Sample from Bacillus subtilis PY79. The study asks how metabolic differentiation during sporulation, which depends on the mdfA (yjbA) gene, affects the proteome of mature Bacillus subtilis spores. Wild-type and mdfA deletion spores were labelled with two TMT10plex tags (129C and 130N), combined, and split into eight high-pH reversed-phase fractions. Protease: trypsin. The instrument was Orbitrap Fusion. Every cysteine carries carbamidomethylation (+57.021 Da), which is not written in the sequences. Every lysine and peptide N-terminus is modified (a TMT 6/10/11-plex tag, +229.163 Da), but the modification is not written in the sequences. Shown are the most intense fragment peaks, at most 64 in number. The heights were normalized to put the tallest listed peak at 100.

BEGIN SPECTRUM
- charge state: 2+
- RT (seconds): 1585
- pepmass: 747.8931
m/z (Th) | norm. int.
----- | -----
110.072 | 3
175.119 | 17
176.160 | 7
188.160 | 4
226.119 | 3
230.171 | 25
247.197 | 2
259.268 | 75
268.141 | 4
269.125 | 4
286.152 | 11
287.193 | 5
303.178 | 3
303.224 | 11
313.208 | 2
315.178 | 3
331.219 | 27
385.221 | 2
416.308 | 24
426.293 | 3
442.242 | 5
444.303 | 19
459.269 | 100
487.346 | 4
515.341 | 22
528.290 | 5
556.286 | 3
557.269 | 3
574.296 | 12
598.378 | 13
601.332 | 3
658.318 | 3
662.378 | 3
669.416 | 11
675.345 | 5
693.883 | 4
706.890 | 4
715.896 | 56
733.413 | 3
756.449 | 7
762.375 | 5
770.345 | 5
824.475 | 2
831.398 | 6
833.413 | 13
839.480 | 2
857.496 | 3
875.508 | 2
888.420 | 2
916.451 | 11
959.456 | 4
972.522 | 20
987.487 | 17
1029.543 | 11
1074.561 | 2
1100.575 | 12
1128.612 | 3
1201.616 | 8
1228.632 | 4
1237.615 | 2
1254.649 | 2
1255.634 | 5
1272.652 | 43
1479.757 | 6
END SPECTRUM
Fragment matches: [(175.119, "y1"), (230.171, "tag ion"), (286.152, "y2-NH3"), (303.178, "y2"), (303.224, "a1"), (331.219, "b1"), (385.221, "y3-NH3"), (416.308, "a2"), (426.293, "b2-H2O"), (442.242, "y4-NH3"), (444.303, "b2"), (459.269, "y4"), (487.346, "a3"), (515.341, "b3"), (556.286, "y5-H2O"), (557.269, "y5-NH3"), (574.296, "y5"), (598.378, "b4-CH4SO"), (658.318, "y6-NH3"), (662.378, "b4"), (669.416, "b5-CH4SO"), (675.345, "y6"), (715.896, "precursor-CH4SO^2"), (733.413, "b5"), (756.449, "b6-CH4SO"), (762.375, "y7"), (833.413, "y8"), (857.496, "b7-CH4SO"), (916.451, "y9-CH4SO"), (972.522, "b8-CH4SO"), (987.487, "y10-CH4SO"), (1029.543, "b9-CH4SO"), (1100.575, "y11-CH4SO"), (1128.612, "b10-CH4SO")]
Peptide call: TIAM(ox)ASTDGVQR
Estimated probability: 99%
Competing matches: none
Molecular formula: C58[13C]4H108N17[15N]O22S
Matched intensity: 68%
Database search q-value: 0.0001
Neutral mass: 1493.772 Da
Stretches of unproven order: G9-V10